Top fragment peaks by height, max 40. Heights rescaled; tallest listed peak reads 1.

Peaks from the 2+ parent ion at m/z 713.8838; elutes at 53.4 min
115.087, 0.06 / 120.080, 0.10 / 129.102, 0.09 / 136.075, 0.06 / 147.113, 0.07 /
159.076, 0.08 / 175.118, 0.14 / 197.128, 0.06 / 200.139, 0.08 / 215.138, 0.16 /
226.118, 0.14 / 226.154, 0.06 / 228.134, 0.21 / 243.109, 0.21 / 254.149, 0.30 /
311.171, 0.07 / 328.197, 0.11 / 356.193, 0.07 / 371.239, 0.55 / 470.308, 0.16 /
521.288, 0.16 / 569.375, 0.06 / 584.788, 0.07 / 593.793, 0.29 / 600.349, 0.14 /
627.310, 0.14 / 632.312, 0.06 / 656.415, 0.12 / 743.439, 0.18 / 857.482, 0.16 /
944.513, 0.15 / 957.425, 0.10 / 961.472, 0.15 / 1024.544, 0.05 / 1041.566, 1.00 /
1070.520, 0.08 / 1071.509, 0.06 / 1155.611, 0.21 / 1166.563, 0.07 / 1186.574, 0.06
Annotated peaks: y1 +R = 175.12, y3 +PV = 371.24, y4 +V = 470.31, y5 +V = 569.38, y7 +SS = 743.44, y8 +N = 857.48, y9 +S = 944.51, y10 +P = 1041.57, y10^2 = 521.29, y11 +N = 1155.61, b2 +GT = 159.08, y10-NH3 = 1024.54, b3-H2O = 254.15, internal-VP = 197.13, internal-IN-CO = 200.14, internal-TI = 215.14, internal-IN = 228.13
Leading candidate: GTINPSNSSVVPVR (0.99)
Mods: none; Intensity explained: 61%; Bonds covered: 10 of 13; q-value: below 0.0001; Taxon: Saccharomyces cerevisiae; Order not shown by the fragments: G1-T2, P12-V13
Another precursor seems to contribute: AGNIISNEPGYYK (2+), giving y1 = 147.11, b3 = 243.11, b4 = 356.19, y5 = 627.31, y8 = 957.43, y9 = 1070.52

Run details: This sample is of Saccharomyces cerevisiae origin. Sample details: strain: S288c (ATCC 204508); material: tryptic digest of whole cells with spiked-in protein digests; spike-in mixture: sample 1. The digest was prepared with trypsin. Precursors were fragmented using HCD; instrument: Q Exactive.